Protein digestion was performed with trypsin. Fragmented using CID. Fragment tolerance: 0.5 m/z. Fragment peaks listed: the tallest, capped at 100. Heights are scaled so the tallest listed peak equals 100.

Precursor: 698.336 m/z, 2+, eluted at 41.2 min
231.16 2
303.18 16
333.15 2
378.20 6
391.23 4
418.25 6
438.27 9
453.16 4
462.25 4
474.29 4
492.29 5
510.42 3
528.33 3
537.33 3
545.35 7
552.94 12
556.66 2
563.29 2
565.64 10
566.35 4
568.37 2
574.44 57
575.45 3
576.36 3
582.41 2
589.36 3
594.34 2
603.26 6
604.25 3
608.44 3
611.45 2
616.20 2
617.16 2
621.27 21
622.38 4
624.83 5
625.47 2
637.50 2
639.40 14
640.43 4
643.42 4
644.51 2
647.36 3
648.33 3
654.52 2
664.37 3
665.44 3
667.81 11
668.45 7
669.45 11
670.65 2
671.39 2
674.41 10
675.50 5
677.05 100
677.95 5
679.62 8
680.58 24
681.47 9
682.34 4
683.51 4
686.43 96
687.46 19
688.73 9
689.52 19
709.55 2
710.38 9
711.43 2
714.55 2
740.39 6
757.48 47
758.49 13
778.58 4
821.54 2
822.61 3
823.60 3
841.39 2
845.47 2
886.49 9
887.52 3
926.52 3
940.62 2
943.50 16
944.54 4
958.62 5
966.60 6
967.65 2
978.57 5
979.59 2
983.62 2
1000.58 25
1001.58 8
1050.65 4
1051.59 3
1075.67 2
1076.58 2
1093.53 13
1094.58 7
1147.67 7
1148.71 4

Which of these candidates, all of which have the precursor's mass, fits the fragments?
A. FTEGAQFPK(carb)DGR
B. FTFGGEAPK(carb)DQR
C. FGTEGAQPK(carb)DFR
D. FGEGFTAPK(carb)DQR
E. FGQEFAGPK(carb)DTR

FTFGGEAPK(carb)DQR, listed as B.

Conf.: probable
Assignments:
b2-H2O	231.16
y2	303.18
b3-H2O	378.20
y3	418.25
b5-H2O	492.29
b5	510.42
y10 2+	574.44
y4	589.36
b6-H2O	621.27
b6-H2O isotope	622.38
b6	639.40
b6 isotope	640.43
y5-H2O	668.45
y5-NH3	669.45
y5	686.43
y5 isotope	687.46
parent-H2O 2+	689.52
b7	710.38
b7 isotope	711.43
y6-NH3	740.39
y6	757.48
y6 isotope	758.49
y7	886.49
y7 isotope	887.52
y8-NH3	926.52
y8	943.50
y8 isotope	944.54
b9	978.57
b9 isotope	979.59
y9	1000.58
y9 isotope	1001.58
b10	1093.53
b10 isotope	1094.58
y10	1147.67
y10 isotope	1148.71